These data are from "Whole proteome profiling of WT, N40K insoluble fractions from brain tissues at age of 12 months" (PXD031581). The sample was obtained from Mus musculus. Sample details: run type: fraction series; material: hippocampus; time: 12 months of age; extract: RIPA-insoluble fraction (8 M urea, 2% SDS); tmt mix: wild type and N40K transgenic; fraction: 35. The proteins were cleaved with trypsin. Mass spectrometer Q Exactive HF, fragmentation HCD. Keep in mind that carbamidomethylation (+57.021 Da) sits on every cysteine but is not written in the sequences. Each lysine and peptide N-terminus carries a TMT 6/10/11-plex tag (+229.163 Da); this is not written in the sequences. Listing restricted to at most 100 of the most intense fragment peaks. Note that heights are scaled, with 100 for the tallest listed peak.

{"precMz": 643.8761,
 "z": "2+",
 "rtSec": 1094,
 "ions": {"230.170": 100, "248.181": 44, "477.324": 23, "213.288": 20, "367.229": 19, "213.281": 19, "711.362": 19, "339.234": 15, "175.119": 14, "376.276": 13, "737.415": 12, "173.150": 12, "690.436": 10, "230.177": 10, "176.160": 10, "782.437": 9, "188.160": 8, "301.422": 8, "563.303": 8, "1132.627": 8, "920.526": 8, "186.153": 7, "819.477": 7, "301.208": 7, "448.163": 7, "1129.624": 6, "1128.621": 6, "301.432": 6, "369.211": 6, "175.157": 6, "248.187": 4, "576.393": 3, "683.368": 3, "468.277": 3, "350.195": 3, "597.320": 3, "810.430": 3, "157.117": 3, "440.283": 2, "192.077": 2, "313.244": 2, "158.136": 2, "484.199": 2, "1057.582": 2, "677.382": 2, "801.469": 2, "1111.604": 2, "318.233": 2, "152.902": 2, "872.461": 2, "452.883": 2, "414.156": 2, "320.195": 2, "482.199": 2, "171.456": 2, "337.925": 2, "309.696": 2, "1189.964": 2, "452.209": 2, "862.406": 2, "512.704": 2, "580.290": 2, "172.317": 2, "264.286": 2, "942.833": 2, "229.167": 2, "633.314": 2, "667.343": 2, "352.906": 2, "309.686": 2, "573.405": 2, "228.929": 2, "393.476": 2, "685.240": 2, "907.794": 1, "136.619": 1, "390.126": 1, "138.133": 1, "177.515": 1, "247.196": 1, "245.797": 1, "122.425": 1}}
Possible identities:
1) HTENVTK [0.99]
PTMs: only the fixed ones
Precursor mass error: -1.5 ppm
Intensity explained: 44%
Backbone bonds with an ion: 6 of 6
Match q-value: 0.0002
From protein: Nck-associated protein 1-like (Nckap1l, Q8K1X4)
Species: Mus musculus
Neutral mass: 1285.738 Da
Annotation:
cleaved tag	230.17
a1	339.23
b1	367.23
y1	376.28
a2	440.28
b2	468.28
y2	477.32
y3	576.39
b3	597.32
a4	683.37
y4	690.44
b4	711.36
a5	782.44
y5-H2O	801.47
b5	810.43
y5	819.48
y6	920.53